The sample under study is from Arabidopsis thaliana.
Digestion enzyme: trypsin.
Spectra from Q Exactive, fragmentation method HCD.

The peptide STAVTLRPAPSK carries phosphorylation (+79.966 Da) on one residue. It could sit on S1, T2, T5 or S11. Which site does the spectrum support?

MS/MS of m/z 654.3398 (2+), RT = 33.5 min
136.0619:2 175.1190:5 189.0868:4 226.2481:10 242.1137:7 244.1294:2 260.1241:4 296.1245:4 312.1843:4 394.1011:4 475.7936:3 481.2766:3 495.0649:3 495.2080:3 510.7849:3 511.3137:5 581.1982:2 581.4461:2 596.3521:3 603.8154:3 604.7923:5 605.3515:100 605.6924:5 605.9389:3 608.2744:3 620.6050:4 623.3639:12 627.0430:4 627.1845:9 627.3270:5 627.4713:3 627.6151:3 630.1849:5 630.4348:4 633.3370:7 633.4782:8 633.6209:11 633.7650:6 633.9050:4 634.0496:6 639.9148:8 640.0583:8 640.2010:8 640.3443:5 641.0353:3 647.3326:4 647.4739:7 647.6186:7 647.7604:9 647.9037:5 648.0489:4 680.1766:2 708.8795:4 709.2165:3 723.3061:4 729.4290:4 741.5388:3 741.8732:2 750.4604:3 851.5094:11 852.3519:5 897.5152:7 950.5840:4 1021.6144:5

STAVTLRPAPS[Phospho]K, with S11 as the site. The ions b7+ at 729.4290 and b9+ at 897.5152 fit S11 and not T5. Ion evidence (b3+ at 260.1241, b7+ at 729.4290 and b9+ at 897.5152) fits S11, not T2. S11 fits b3+ at 260.1241, b7+ at 729.4290 and b9+ at 897.5152; the alternative, S1, fails to.

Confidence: 99%
Matched peaks: 189.0868 -> b2+; 242.1137 -> b3-H2O+; 260.1241 -> b3+; 475.7936 -> y9-H3PO4++; 481.2766 -> y5-H3PO4+; 511.3137 -> y10-H3PO4++; 605.3515 -> p-H3PO4++; 729.4290 -> b7+; 750.4604 -> y7-H3PO4+; 851.5094 -> y8-H3PO4+; 897.5152 -> b9+; 950.5840 -> y9-H3PO4+; 1021.6144 -> y10-H3PO4+